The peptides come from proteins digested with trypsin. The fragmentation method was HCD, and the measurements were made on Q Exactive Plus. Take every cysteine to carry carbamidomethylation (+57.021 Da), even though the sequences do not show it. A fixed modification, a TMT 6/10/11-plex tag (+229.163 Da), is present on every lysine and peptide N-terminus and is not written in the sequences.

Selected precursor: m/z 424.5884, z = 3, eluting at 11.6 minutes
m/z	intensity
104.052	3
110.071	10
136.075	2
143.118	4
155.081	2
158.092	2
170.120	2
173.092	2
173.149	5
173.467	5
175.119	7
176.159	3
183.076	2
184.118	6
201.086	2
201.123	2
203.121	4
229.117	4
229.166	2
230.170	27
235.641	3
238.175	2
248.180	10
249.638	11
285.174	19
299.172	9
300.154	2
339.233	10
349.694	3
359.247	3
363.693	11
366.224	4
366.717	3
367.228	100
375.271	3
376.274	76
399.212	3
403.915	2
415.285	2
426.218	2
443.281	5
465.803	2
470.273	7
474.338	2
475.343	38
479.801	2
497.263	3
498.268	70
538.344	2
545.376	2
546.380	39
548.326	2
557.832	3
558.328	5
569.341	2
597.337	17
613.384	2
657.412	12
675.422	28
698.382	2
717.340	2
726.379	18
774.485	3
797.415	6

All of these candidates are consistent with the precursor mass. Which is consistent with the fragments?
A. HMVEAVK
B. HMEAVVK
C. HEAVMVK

A fits best.

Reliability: 99%
Assignments:
ion	m/z
b1	367.228
y1	376.274
b2	498.268
y3	546.380
y2	475.343
y4	675.422
whole tag	230.170
b4	726.379
b3	597.337
y4-H2O	657.412
b4²⁺	363.693
b2²⁺	249.638
immonium H	110.071
a1	339.233
b3²⁺	299.172
a2	470.273
b5	797.415
b1²⁺	184.118
internal VE	229.117
immonium M	104.052
b5²⁺	399.212
y5	774.485
y1-NH3	359.247
a4	698.382
internal EA-CO	173.092
internal VE-CO	201.123
internal EA	201.086
a3	569.341
y2²⁺	238.175
internal EA-H2O	183.076
internal VEA	300.154